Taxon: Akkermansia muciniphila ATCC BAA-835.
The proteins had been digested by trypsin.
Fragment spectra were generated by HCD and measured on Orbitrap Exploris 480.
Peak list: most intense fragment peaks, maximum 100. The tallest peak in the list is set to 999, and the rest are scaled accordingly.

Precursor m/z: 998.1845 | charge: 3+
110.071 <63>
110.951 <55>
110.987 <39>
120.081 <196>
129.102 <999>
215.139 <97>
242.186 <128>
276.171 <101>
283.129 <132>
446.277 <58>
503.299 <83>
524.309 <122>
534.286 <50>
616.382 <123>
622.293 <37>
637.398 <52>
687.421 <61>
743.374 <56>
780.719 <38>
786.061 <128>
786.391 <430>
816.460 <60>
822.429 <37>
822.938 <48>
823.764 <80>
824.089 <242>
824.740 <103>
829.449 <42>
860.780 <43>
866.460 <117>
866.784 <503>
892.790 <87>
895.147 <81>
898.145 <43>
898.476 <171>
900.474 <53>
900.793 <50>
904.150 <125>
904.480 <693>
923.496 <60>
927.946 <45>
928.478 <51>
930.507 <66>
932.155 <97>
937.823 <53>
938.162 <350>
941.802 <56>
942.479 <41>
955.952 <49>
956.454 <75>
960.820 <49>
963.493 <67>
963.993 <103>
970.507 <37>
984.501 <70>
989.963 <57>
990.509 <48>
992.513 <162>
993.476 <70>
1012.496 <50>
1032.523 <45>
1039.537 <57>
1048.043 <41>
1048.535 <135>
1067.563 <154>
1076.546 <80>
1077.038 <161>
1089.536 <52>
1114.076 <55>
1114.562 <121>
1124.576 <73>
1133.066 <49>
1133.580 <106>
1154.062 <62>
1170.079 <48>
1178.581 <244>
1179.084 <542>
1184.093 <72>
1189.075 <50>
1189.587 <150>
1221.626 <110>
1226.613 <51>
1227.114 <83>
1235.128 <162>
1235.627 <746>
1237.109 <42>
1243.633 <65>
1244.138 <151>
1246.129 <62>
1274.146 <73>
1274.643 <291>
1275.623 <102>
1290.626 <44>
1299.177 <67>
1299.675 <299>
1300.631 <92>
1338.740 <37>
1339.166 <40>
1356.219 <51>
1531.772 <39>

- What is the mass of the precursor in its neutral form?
  By the relation M = (m/z − 1.00728) × 3, M is 2991.532 Da.

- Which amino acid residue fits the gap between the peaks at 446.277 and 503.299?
  The difference is 57.022, which corresponds to glycine (G), residue mass 57.021.

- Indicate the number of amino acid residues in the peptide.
  26 amino acid residues.

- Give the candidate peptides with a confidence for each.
  - LGFKGLAENHPAYERGNIQMELKITY	very high, 99%

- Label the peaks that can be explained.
  imm(H) at 110.071, imm(F) at 120.081, y2 at 283.129, b4 at 446.277, b5 at 503.299, y4 at 524.309, b10^2+ at 534.286, b6 at 616.382, y5 at 637.398, b7 at 687.421, b8 at 816.460, b9 at 930.507, y16^2+ at 963.493, y16^2+ M+1 at 963.993, b18^2+ at 984.501, prec-17^3+ at 992.513, b19-18^2+ at 1039.537, b19^2+ at 1048.535, b10 at 1067.563, b21-17^2+ at 1170.079, b21^2+ at 1178.581, b21^2+ M+1 at 1179.084, y20^2+ at 1189.075, b22-17^2+ at 1226.613, b22-17^2+ M+1 at 1227.114, b22^2+ at 1235.128, y10-17 at 1235.627, y21-17^2+ at 1237.109, y22^2+ at 1274.146, b23^2+ at 1299.177

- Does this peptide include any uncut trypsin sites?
  It contains 3, located after K4, R15 and K23.

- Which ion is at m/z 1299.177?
  The signal at m/z 1299.177 is annotated b23^2+: the first 23 residues (LGFKGLAENHPAYERGNIQMELK), charge 2+.